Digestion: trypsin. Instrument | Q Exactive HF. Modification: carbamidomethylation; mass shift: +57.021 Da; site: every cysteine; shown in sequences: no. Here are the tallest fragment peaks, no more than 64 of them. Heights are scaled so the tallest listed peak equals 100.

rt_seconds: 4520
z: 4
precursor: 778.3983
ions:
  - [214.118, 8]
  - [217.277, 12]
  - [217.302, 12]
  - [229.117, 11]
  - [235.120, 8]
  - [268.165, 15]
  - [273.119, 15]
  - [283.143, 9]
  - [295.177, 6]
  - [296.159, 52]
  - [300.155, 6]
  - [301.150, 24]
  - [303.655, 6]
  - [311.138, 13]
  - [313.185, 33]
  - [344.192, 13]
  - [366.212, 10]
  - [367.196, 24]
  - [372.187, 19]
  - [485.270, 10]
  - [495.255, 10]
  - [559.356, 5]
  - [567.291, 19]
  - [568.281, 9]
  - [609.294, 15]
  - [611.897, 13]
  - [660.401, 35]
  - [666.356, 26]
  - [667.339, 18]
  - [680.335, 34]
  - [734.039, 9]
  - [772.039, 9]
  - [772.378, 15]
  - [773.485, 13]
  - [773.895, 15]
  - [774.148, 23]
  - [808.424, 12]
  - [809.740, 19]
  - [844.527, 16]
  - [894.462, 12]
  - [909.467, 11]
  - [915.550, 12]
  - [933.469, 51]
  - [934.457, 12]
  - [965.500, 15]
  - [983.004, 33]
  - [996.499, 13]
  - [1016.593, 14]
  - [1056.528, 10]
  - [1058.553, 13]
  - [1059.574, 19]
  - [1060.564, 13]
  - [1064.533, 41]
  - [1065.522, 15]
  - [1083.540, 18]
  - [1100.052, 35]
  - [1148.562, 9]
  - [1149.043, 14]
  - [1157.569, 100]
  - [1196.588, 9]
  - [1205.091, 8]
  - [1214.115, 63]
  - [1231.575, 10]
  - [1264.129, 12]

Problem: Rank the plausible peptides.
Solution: QALASNVIDAYVSERPEALSSTKANSNFK
ID confidence: 0.99

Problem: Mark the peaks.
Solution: 1157.569 -> y21^2; 1214.115 -> y22^2; 296.159 -> b3-NH3; 933.469 -> y17^2; 1064.533 -> y19^2; 1100.052 -> y20^2; 680.335 -> y6; 313.185 -> b3; 983.004 -> y18^2; 666.356 -> b7-H2O; 301.150 -> int(SNV); 367.196 -> b4-NH3; 774.148 -> p-NH3^4; 567.291 -> b6-H2O; 809.740 -> y22^3; 372.187 -> int(ASNV); 1083.540 -> y10; 667.339 -> b7-NH3; 273.119 -> int(ASN); 965.500 -> b10-H2O; 773.895 -> p-H2O^4; 609.294 -> y5; 772.378 -> y21^3 M+1; 1065.522 -> y10-H2O; 1149.043 -> y21-NH3^2; 996.499 -> y9; 808.424 -> y7; 894.462 -> b9-H2O; 909.467 -> y8; 229.117 -> int(ID); 495.255 -> y4; 366.212 -> b4-H2O; 772.039 -> y21^3; 1148.562 -> y21-H2O^2; 214.118 -> int(NV); 1205.091 -> y22-H2O^2; 300.155 -> int(IDA); 295.177 -> b3-H2O

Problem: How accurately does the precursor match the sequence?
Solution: The theoretical m/z is 778.3993, which gives an error of -1.3 ppm.

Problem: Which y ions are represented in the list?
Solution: y4, y5, y6, y7, y8, y9, y10, y17, y18, y19, y20, y21 and y22.

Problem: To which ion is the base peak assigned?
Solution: m/z 1157.569, ion y21^2, the last 21 residues (DAYVSERPEALSSTKANSNFK), charge 2+.

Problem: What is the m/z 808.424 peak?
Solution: For m/z 808.424, the assignment is y7: the last 7 residues (KANSNFK), charge 1+.